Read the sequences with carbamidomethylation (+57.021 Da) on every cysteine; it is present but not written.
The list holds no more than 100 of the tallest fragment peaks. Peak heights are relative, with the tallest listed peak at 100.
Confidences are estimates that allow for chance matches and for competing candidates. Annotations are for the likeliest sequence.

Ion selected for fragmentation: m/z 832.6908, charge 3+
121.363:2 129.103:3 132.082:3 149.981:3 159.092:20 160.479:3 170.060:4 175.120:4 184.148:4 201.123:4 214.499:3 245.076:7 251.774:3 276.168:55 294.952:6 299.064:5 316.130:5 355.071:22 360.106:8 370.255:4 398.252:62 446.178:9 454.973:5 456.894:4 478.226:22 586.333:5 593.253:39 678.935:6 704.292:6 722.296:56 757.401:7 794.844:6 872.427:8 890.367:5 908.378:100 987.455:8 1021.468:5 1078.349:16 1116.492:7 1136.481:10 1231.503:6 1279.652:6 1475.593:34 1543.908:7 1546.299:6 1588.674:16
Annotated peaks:
- 175.120: y1 +R
- 276.168: y2 +T
- 478.226: y4 +SD
- 593.253: y5 +D
- 722.296: y6 +E
- 908.378: y7 +W
- 1021.468: y8 +I
- 1136.481: y9 +D
- 398.252: b3 +RIQ
- 757.401: b6 +PFD
- 872.427: b7 +D
- 987.455: b8 +D
- 1116.492: b9 +E
- 1475.593: b12 +DED
- 1588.674: b13 +I
- 794.844: b13^2
- 704.292: y6-H2O
- 890.367: y7-H2O
- 446.178: y7-NH3^2
- 370.255: a3
- 245.076: internal-DE
- 316.130: internal-WE
- 360.106: internal-DDE
- 159.092: Imm-W
Possible peptides:
- RIQPFDDDEDEDIWEDSDTR [99%]
Modifications: none
Theoretical neutral mass: 2495.0361 Da
Intensity explained: 80%
From protein: Serine/threonine-protein phosphatase 6 regulatory subunit 2 (PPP6R2, O75170)
Location: 626-645
Precursor neutral mass: 2495.051 Da

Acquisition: Species sampled: Homo sapiens. Method used for fragmentation: HCD.